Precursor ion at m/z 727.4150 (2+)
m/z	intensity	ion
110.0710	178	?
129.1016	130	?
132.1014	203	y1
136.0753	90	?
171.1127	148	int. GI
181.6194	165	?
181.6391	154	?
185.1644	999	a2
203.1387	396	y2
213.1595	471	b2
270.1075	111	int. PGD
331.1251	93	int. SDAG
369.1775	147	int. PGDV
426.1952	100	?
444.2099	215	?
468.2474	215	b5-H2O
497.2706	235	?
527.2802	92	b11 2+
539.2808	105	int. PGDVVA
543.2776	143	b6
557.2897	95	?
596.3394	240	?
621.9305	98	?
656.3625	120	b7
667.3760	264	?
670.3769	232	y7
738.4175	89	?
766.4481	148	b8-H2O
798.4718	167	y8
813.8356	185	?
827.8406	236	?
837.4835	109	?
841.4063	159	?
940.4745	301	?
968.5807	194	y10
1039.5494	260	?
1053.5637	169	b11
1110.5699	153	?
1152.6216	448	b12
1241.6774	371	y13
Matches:
1. LVSDAGIKPGDVVAL (very strong, 99%)
Modifications: none
Formula: C65H112N16O21
Calculated mass: 1452.8188 Da
Share of listed intensity explained: 59%
Neutral mass: 1452.815 Da
Peptide ends: one end was not made by the enzyme

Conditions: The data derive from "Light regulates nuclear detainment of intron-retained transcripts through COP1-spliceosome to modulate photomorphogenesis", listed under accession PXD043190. The analysed material came from Arabidopsis thaliana. Recorded for this sample: genotype: DCS1 overexpression (YFP tag); treatment: immunoprecipitation bait DCS1 (YFP tag). The enzyme used for digestion was trypsin. The spectra come from Orbitrap Fusion, and fragmentation was by HCD.